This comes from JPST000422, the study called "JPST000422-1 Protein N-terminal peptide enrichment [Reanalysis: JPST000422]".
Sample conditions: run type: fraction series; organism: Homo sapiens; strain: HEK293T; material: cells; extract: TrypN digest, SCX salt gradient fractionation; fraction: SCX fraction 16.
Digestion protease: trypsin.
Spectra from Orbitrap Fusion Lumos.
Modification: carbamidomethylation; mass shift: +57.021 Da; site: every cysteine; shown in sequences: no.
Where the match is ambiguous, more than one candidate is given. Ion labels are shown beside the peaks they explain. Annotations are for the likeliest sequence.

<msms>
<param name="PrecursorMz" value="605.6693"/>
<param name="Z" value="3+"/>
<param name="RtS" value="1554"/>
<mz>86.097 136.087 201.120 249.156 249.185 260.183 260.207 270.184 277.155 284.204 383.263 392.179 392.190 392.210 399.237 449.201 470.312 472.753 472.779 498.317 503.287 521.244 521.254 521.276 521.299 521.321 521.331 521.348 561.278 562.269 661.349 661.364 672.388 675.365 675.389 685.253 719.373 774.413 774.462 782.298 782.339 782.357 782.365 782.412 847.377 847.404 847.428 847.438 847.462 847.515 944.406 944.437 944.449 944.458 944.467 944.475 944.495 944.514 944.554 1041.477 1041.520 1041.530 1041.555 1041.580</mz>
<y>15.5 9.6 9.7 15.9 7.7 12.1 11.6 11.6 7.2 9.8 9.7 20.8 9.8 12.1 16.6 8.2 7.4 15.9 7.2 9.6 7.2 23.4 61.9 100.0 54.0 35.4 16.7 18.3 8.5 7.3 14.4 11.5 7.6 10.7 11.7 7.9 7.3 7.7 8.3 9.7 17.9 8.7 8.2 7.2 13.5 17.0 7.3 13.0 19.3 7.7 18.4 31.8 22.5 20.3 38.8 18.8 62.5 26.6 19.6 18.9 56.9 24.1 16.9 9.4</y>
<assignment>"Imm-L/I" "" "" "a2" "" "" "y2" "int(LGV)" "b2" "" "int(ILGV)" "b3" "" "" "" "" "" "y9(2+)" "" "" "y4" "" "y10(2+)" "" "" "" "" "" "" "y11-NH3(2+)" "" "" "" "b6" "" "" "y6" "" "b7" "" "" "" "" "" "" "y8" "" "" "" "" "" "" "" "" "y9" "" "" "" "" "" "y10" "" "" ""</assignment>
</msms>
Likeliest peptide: LYDILGVPPGASENELK (almost certain, 99%)
Modified residues: none; Monoisotopic mass: 1813.9462 Da; Error: +22.0 ppm; Bond coverage: 9 of 16; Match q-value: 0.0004; Observed mass: 1813.986 Da; Order taken from the database: L1-Y2, I4-G6, G10-A11, S12-E13, N14-E15, L16-K17